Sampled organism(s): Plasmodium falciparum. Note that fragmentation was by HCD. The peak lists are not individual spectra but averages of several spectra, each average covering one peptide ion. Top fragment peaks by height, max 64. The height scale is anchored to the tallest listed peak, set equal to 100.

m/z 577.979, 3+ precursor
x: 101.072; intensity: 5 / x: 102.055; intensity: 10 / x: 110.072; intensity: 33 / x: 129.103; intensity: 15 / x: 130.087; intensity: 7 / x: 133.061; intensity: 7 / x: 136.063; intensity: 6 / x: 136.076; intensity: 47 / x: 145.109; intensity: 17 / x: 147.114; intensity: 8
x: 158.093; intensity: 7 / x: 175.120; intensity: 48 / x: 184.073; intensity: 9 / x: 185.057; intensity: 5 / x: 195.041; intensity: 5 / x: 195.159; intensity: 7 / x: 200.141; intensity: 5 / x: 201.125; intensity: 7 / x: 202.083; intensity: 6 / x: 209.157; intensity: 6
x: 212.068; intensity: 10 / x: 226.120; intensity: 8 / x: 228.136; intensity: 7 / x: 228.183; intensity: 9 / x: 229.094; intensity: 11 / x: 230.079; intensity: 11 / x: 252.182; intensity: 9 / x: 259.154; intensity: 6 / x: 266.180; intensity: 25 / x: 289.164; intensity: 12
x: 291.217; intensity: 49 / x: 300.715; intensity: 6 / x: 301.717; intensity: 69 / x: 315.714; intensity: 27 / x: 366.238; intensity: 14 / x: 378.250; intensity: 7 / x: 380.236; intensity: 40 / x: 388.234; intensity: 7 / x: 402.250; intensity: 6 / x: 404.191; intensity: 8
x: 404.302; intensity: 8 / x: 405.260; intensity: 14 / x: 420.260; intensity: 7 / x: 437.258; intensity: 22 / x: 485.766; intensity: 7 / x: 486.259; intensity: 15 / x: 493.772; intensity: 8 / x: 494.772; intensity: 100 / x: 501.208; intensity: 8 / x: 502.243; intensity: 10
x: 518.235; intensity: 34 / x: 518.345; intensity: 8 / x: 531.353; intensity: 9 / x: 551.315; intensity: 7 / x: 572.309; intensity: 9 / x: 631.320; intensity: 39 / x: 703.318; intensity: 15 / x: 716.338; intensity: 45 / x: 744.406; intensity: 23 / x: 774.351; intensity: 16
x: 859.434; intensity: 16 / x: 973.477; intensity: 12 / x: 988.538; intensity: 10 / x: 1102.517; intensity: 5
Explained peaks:
  175.120 y1
  404.191 y3
  518.235 y4
  631.320 y5
  744.406 y6
  859.434 y7
  973.477 y8
  1102.517 y9
  209.157 b1^2
  531.353 b2
  266.180 b2^2
  315.714 b3^2
  380.236 b4^2
  437.258 b5^2
  988.538 b6
  494.772 b6^2
  551.315 b7^2
  158.093 y1-NH3
  501.208 y4-NH3
  485.766 b6-H2O^2
  486.259 b6-NH3^2
  572.309 precursor-NH3^3
  200.141 internal LN-CO
  202.083 internal ND-CO
  228.136 internal LN
  229.094 internal NN
  230.079 internal ND
  102.055 imm(E)
  145.109 cleaved tag
Candidate peptides:
1) (+144.10)-K(+144.10)NVENDLLNNDR (0.99)
PTMs: an iTRAQ 4-plex tag on the N-terminus and an iTRAQ 4-plex tag on K1; Molecular formula: C66[13C]6H122N22[15N]2O25; Theoretical neutral mass: 1730.9155 Da; Cleavages seen: 10 of 11; Order not fixed by the main ion series: N10-D11